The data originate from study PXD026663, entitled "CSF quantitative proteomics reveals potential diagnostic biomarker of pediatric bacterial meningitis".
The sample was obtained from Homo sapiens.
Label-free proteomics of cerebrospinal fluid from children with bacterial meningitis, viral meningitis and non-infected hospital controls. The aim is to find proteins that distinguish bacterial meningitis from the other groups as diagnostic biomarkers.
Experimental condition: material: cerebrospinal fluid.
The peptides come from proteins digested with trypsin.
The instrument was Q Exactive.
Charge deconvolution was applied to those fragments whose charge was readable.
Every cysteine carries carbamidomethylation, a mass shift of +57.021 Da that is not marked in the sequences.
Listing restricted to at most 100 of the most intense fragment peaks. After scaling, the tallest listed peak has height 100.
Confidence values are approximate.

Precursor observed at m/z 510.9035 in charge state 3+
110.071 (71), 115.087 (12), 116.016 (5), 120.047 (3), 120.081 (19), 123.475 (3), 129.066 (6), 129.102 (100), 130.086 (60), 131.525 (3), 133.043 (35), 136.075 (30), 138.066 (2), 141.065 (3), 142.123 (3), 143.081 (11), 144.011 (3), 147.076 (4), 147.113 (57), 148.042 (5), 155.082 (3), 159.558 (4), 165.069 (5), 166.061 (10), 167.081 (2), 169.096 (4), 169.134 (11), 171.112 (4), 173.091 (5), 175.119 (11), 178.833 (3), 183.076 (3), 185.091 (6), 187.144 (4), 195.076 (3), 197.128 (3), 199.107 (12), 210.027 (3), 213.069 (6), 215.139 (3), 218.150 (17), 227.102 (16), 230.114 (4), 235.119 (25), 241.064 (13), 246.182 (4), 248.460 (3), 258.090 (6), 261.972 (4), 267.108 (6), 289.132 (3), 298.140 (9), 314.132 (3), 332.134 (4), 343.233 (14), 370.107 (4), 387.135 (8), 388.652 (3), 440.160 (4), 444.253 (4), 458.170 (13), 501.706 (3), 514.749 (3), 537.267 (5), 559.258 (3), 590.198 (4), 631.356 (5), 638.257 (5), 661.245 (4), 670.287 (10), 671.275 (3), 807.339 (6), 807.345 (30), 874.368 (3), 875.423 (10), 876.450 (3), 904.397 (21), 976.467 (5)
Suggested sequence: CPEAPTDECKPVK
Confidence in the match: firm, 99%
Elemental formula: C63H103N17O23S2 | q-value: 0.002 | From protein: Serotransferrin (TF, P02787) | Cleavage: one end was not made by the enzyme | Order not shown by the fragments: C1-P2, D7-E8, C9-K10
Assigned peaks: 129.102 [y1-H2O]; 130.086 [y1-NH3]; 133.043 [a1]; 147.113 [y1]; 246.182 [y2]; 258.090 [b2]; 298.140 [int(PEA)]; 314.132 [int(PTD)]; 343.233 [y3]; 387.135 [b3]; 440.160 [b4-H2O]; 458.170 [b4]; 537.267 [y9++]; 631.356 [y5]; 638.257 [b6-H2O]; 875.423 [y7]; 976.467 [y8]